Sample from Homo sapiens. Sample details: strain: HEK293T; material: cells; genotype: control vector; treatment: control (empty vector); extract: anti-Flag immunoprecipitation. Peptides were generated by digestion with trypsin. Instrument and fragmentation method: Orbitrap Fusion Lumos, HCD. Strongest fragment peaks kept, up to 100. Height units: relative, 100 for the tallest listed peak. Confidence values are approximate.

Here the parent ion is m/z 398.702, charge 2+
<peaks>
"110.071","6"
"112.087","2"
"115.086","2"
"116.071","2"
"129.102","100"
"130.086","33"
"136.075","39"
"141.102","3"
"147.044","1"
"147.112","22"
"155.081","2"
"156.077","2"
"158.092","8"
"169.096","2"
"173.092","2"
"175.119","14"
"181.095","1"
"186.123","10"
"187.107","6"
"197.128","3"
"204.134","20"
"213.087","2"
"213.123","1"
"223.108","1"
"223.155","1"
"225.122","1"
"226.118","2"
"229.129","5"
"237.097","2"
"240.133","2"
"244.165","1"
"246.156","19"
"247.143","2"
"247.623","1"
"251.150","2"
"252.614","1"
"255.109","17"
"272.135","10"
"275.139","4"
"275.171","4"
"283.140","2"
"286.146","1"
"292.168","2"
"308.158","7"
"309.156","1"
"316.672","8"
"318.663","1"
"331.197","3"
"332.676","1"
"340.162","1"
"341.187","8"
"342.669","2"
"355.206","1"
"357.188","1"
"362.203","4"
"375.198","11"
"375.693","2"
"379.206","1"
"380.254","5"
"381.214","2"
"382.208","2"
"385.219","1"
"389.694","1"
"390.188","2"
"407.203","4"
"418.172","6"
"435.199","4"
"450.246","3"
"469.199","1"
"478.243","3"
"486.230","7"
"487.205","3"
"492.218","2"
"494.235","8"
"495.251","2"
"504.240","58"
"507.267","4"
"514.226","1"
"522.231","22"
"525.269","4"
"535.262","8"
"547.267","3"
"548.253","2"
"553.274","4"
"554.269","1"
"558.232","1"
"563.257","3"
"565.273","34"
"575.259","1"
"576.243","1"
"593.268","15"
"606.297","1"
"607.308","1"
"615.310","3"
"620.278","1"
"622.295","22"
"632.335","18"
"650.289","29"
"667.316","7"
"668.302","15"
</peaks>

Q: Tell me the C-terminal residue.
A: K = lysine.

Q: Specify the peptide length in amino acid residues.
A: 7 residues.

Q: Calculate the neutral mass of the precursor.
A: The m/z less the proton mass (1.00728), all multiplied by 2, is 795.389 Da.

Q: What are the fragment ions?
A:
mz,ion
147.112,y1 +K
204.134,y2 +G
275.171,y3 +A
362.203,y4 +S
525.269,y5 +Y
341.187,y6++ +R
272.135,b2 +DR
435.199,b3 +Y
522.231,b4 +S
593.268,b5 +A
650.289,b6 +G
129.102,y1-H2O
130.086,y1-NH3
186.123,y2-H2O
187.107,y2-NH3
173.092,y4-NH3++
332.676,y6-NH3++
255.109,b2-NH3
418.172,b3-NH3
252.614,b4-H2O++
575.259,b5-H2O
576.243,b5-NH3
407.203,a3
494.235,a4
565.273,a5
622.295,a6
389.694,p-H2O++
390.188,p-NH3++
478.243,internal RYSA
112.087,immonium R-NH3
136.075,immonium Y

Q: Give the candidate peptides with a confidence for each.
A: DRYSAGK
Confidence: 0.99

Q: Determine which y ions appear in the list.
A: y1, y2, y3, y4, y5 and y6.

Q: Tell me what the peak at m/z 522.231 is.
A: Ion: b4. m/z: 522.231. Corresponds to the first 4 residues (DRYS), charge 1+.

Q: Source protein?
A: Probable ATP-dependent RNA helicase DDX5 (DDX5, P17844), residues 495 to 501.